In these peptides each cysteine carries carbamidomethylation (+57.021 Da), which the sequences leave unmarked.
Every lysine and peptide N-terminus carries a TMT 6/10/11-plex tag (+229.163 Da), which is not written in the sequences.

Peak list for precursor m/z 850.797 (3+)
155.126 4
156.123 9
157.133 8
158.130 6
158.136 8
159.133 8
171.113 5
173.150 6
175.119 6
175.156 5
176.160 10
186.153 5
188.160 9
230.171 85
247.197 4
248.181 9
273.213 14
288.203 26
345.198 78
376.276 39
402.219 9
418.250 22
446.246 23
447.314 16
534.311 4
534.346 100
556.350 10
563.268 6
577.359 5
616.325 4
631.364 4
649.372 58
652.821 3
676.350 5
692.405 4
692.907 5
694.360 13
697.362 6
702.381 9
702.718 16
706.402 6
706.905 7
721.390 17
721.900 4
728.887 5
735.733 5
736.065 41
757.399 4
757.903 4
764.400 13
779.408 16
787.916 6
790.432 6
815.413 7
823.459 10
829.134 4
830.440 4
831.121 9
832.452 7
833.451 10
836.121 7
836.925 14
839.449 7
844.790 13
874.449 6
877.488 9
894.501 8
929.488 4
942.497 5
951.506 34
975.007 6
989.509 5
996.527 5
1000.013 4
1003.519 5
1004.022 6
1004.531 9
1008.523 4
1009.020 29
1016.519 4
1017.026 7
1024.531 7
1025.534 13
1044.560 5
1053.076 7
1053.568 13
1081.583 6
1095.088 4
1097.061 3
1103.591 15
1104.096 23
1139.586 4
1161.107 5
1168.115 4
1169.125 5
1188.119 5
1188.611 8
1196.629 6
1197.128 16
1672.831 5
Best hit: DTPPKREEM(+31.99)VLDDSAK
P(correct): 0.90
Bond coverage: 11 of 15
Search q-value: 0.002
Protein's organism: Mus musculus
Precursor neutral mass: 2549.369 Da
Stretches of unproven order: P3-R6
Identified fragments: 230.17 cleaved tag, 345.20 b1, 376.28 y1, 418.25 a2, 446.25 b2, 447.31 y2, 534.35 y3, 577.36 b6^2, 631.36 y4-18, 649.37 y4, 702.38 y14^3, 702.72 y14^3 M+1, 706.40 b8^2, 706.91 b8^2 M+1, 736.07 y15^3, 764.40 y5, 779.41 b9-17^2, 787.92 b9^2, 844.79 prec-18^3, 877.49 y6, 942.50 b12-18^2, 951.51 b12^2, 1000.01 b13-18^2, 1009.02 b13^2, 1044.56 y14-17^2, 1053.08 y14^2, 1095.09 y15-17^2, 1103.59 y15^2, 1104.10 y15^2 M+1, 1139.59 y8

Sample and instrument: Sample organism: Mus musculus. Sample details: strain: C57BL/6 background; material: tibialis anterior muscle; health: mixed: healthy and Duchenne muscular dystrophy models; time: 16 weeks of age; multiplexed genotypes: wild type, mdx, mdx52 (3 mice each); fraction: IEF fraction 40. Peptides were generated by digestion with trypsin. The mass spectrometer used was Q Exactive, with HCD as the fragmentation method.